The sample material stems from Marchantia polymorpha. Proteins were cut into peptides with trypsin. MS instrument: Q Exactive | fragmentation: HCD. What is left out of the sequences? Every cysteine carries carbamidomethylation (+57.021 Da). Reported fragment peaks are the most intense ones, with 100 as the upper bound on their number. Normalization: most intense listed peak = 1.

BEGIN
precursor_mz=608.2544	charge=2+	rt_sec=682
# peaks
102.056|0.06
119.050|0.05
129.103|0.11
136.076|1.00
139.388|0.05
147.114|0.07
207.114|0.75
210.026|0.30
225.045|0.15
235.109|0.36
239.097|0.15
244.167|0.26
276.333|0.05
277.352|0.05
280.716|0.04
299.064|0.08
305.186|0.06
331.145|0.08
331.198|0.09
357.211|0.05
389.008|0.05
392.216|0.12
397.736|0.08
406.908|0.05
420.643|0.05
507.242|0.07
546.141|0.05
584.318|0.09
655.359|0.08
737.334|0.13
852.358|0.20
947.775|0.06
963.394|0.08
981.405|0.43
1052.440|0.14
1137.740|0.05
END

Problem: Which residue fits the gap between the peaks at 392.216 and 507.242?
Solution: The gap is 115.026, which matches aspartate (D), residue mass 115.027.

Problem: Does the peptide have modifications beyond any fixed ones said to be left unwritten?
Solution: No reportable modification.

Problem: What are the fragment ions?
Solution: y1 at 147.11 | y3 at 305.19 | y4 at 392.22 | y5 at 507.24 | y7 at 737.33 | y8 at 852.36 | y9 at 981.41 | y10 at 1052.44 | b2 at 235.11 | y1-H2O at 129.10 | y9-H2O at 963.39 | a2 at 207.11 | immonium E at 102.06 | immonium Y at 136.08

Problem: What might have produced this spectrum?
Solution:
- YAEDETDSSAK [0.99]